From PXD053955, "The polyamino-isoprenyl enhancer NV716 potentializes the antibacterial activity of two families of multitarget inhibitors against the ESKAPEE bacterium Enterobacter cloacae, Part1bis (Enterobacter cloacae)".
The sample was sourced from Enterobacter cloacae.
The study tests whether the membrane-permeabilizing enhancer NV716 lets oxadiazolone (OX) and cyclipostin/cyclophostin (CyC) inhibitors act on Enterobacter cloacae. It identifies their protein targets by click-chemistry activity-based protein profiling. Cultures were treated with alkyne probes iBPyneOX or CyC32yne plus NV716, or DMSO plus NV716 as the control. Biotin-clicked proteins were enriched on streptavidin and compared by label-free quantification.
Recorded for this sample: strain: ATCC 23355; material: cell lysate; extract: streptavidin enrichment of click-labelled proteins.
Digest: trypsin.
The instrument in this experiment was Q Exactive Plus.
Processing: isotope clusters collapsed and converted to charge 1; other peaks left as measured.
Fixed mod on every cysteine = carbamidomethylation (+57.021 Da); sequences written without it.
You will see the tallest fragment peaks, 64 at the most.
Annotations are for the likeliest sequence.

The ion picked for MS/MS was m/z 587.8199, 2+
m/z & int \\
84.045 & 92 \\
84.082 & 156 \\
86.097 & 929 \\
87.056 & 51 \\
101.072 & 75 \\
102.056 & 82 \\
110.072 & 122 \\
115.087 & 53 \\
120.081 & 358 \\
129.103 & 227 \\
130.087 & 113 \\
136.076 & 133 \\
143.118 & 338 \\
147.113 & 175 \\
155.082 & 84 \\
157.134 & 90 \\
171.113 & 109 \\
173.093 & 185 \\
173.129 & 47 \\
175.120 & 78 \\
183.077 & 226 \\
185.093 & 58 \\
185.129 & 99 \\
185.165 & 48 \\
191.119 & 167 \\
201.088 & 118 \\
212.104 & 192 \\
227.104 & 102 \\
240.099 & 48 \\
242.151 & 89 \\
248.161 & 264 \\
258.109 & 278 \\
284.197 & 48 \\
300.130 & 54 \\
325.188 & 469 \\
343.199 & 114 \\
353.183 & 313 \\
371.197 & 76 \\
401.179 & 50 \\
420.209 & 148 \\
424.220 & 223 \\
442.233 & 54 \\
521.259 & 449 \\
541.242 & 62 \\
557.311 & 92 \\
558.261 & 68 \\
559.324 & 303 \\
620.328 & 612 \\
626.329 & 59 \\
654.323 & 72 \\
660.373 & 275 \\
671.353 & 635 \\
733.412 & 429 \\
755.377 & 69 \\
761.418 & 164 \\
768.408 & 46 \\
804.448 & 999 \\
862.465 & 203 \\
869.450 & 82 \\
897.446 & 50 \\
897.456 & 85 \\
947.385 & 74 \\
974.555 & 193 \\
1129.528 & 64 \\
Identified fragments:
804.448	y8
86.097	L/I immonium
620.328	y6
521.259	y5
733.412	y7
143.118	internal GI-CO
353.183	b4-H2O
258.109	b3
248.161	y2
129.103	y1-H2O
183.077	b2-H2O
424.220	b5-H2O
974.555	y10
173.093	a2
147.113	y1
84.082	K-NH3 immonium
420.209	y4
201.088	b2
343.199	a4
130.087	y1-NH3
171.113	internal GI
185.129	internal IA
84.045	E-H2O immonium
157.134	internal IA-CO
242.151	internal AGI
102.056	a1
371.197	b4
442.233	b5
284.197	internal AIV
240.099	b3-H2O
Potential peptides:
  EAGIAIVTGDTK (confidence 0.99)
Mods: none
Error: +1.0 ppm
Share of listed intensity explained: 62%
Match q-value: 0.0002
Observed mass: 1173.625 Da
Residues whose order the peaks leave open: E1-A2, G9-D10